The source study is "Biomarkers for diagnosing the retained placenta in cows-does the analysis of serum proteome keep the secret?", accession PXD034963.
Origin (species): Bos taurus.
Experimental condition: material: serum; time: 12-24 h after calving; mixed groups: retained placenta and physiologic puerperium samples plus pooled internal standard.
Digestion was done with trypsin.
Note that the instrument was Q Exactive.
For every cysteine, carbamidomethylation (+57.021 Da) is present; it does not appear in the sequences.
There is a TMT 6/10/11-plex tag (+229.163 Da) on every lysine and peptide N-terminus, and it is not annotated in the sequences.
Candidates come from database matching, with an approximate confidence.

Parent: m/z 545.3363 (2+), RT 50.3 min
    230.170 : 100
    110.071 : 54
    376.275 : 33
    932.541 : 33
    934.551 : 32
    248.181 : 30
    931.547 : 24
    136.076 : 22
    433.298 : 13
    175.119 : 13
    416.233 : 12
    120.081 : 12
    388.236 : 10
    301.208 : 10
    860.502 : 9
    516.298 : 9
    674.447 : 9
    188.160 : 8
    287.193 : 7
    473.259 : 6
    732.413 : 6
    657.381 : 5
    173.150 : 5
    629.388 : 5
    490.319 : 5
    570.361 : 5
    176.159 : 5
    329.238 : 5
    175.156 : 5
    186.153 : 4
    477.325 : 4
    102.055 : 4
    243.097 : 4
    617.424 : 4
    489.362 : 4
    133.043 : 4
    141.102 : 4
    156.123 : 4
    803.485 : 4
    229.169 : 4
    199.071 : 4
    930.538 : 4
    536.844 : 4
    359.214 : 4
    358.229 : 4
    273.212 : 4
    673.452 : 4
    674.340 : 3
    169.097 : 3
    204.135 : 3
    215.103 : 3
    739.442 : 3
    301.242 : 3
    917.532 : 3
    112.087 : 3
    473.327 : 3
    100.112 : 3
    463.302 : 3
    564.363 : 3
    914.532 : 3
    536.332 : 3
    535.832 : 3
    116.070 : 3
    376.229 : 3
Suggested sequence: GEGALGK - very likely
Modifications: only the fixed ones
Calculated monoisotopic mass: 1088.6596 Da
Mass error: -1.4 ppm
Explained intensity: 35%
Protein: von Willebrand factor (VWF, P80012)
Residues: 23-29
Precursor neutral mass: 1088.658 Da
Order not fixed by the main ion series: A4-L5
Fragment matches: imm. E (102.055); whole tag (230.170); b(1) (287.193); y(1) (376.275); a(2) (388.236); b(2) (416.233); y(2) (433.298); b(3) (473.259); parent-H2O++ (536.332); y(4) (617.424); a(5) (629.388); b(5) (657.381); y(5) (674.447); y(6) (803.485)